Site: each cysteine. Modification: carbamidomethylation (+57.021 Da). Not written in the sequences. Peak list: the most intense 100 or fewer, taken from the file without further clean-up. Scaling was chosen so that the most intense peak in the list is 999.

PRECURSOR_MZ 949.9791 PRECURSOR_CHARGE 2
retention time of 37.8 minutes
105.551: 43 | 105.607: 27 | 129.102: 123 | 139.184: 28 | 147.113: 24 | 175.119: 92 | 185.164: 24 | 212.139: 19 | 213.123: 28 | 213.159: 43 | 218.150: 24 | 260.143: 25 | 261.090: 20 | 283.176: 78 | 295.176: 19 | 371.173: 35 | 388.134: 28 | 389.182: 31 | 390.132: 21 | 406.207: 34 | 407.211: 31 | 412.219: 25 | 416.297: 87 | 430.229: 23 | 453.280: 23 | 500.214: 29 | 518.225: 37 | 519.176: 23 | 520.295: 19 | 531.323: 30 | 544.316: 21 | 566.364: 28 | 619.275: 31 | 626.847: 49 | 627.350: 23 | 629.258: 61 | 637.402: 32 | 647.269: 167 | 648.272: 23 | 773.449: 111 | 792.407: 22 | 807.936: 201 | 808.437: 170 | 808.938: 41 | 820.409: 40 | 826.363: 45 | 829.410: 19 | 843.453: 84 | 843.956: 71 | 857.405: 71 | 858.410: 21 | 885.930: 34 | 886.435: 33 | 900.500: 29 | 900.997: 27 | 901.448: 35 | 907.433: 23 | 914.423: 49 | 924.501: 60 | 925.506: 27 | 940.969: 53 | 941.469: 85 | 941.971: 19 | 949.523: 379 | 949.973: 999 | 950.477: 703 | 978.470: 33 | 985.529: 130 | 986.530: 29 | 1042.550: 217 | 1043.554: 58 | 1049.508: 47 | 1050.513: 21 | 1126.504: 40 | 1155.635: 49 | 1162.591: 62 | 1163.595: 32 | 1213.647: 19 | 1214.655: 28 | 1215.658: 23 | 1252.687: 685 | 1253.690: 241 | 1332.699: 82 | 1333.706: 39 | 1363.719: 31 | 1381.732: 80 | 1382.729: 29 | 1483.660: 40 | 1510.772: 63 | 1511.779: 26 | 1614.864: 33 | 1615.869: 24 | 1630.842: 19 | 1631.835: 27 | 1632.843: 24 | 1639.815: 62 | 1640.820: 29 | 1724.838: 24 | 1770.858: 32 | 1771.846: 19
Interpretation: KMEEEPLGPDLEDLKR (prob. 99%)
Formula: C81H135N21O29S | Theoretical neutral mass: 1897.9455 Da | Precursor error: -1.0 ppm | Backbone bonds with an ion: 12 of 15 | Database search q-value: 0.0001 | Protein: Dystrophin (DMD, P11532)
Ion assignments: 175.119 y1, 416.297 y3, 531.323 y4, 773.449 y6, 985.529 y8, 1042.550 y9, 1155.635 y10, 1252.687 y11, 626.847 y11++, 1381.732 y12, 1510.772 y13, 1639.815 y14, 820.409 y14++, 1770.858 y15, 885.930 y15++, 260.143 b2, 389.182 b3, 518.225 b4, 647.269 b5, 857.405 b7, 914.423 b8, 1126.504 b10, 1483.660 b13, 1724.838 b15, 1363.719 y12-H2O, 371.173 b3-H2O, 500.214 b4-H2O, 629.258 b5-H2O, 619.275 a5, 829.410 a7, 886.435 a8, 940.969 precursor-H2O++, 941.469 precursor-NH3++, 949.973 precursor++, 261.090 internal ME, 388.134 internal EEE, 390.132 internal MEE, 519.176 internal MEEE, 627.350 y11++ isotope, 648.272 b5 isotope, 858.410 b7 isotope, 941.971 precursor-NH3++ isotope, 950.477 precursor++ isotope, 986.530 y8 isotope, 1043.554 y9 isotope, 1253.690 y11 isotope, 1382.729 y12 isotope, 1511.779 y13 isotope, 1640.820 y14 isotope, 1771.846 y15 isotope

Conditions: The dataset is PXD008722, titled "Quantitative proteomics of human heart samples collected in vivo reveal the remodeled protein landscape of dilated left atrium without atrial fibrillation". The sample originates from Homo sapiens. Sample conditions: material: right atrium biopsy; clinical group: mitral valve regurgitation; fraction: 4. The proteins had been digested by trypsin. Precursors were fragmented using HCD; instrument: Q Exactive.